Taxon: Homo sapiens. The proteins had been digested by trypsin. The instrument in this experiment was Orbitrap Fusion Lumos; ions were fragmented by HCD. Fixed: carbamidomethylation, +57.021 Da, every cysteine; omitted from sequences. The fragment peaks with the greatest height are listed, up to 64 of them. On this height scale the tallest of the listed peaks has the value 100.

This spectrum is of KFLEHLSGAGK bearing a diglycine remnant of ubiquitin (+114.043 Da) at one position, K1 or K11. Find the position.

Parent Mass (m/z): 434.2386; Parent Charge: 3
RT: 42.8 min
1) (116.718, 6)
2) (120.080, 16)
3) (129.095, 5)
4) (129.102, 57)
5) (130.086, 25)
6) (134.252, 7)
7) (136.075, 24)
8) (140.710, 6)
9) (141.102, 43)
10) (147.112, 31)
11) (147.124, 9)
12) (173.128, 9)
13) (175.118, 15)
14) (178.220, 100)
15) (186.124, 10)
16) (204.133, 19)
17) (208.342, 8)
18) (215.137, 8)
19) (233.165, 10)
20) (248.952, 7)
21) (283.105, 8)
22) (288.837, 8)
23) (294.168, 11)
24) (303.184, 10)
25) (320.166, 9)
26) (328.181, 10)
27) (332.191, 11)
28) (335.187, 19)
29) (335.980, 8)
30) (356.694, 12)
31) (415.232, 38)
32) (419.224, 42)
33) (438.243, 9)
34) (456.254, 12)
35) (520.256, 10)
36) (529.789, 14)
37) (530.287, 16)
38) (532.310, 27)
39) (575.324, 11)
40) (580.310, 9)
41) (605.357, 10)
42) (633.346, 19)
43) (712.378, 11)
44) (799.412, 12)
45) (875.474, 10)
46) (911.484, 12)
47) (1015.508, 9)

The site of modification is K1; the peptide is K(+114.04)FLEHLSGAGK. The signal assigned to y1 at 147.112, y5 at 419.224 and y6 at 532.310 is compatible with K1 and not with K11.

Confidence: 99%
Annotated peaks:
120.080,Imm-F
129.102,y1-H2O
130.086,y1-NH3
147.112,y1
186.124,y2-H2O
204.133,y2
332.191,y4
335.187,y7²⁺
419.224,y5
456.254,y9²⁺
529.789,y10²⁺
530.287,y10²⁺ M+1
532.310,y6
911.484,y9